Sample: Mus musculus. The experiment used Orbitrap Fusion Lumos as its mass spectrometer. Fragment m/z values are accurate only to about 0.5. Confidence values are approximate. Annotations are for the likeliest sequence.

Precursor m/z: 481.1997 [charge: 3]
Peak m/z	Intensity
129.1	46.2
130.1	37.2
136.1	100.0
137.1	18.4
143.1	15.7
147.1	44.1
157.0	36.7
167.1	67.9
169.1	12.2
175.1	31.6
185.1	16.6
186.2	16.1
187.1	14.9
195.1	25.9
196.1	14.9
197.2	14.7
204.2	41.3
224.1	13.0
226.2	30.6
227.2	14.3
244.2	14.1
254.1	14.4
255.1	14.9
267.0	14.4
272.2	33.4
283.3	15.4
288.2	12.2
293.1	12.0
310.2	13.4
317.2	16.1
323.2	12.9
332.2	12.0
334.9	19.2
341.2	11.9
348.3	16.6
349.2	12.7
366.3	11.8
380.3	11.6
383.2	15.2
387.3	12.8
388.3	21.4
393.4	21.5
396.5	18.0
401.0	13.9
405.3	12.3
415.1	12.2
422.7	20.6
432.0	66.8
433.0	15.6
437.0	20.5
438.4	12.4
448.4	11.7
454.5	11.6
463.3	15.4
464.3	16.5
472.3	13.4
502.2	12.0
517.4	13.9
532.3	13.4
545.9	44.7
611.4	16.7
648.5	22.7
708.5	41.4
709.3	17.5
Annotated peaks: {"y1": 147.1, "y2": 204.2, "y3": 317.2, "y4": 388.3, "y5": 517.4, "y7²⁺": 393.4, "y8²⁺": 437.0, "y9²⁺": 502.2, "y10²⁺": 545.9, "b2": 255.1, "b8²⁺": 463.3, "y1-H2O": 129.1, "b2-H3PO4": 157.0, "b3-H3PO4": 254.1, "b4-H3PO4": 341.2, "b5-H3PO4": 472.3, "y6 or b12²⁺": 648.5}
Peptide call: SS[Phospho]PSMSHMEALGK (likely); S[Phospho]SPSMSHMEALGK (long shot)
From protein: Calmodulin-regulated spectrin-associated protein 3 (Camsap3, Q80VC9); Protein positions: 379-391; Measured neutral mass: 1440.577 Da